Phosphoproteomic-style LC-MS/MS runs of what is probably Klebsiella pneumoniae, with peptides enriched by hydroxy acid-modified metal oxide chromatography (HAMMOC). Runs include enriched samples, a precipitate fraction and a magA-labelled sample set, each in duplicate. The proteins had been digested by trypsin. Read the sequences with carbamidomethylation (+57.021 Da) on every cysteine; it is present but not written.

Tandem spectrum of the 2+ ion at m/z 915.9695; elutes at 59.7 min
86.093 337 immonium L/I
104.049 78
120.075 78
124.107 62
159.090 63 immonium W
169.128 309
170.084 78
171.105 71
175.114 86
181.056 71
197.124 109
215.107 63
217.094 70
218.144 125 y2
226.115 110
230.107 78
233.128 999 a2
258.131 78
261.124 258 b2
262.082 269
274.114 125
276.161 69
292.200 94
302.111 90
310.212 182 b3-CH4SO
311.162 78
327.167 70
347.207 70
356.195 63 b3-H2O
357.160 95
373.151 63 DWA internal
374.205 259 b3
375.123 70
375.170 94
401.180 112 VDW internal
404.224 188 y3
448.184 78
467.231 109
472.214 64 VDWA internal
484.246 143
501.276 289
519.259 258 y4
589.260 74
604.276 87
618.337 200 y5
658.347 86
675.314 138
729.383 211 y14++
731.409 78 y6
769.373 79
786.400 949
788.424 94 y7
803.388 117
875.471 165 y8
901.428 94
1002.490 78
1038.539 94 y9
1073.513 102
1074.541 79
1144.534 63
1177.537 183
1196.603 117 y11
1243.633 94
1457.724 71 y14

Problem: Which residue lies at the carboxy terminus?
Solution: Lysine [K].

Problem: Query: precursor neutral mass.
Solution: (m/z − 1.00728) × 2 = 1829.924 Da.

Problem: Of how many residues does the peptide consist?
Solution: The peptide is 17 residues long.

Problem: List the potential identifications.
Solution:
#1 M(ox)IIGGFSAYSGIVDWAK (confidence 0.99)
Likely also present: NM(ox)ITGAAQMDGAILVVAATDGPMPQTR, charge 3, m/z 915.79; its peaks: b3 375.170; y4 501.276; b6 604.276; b7 675.314; y7 786.400; y8 901.428; y10 1073.513; y11 1144.534; y12 1243.633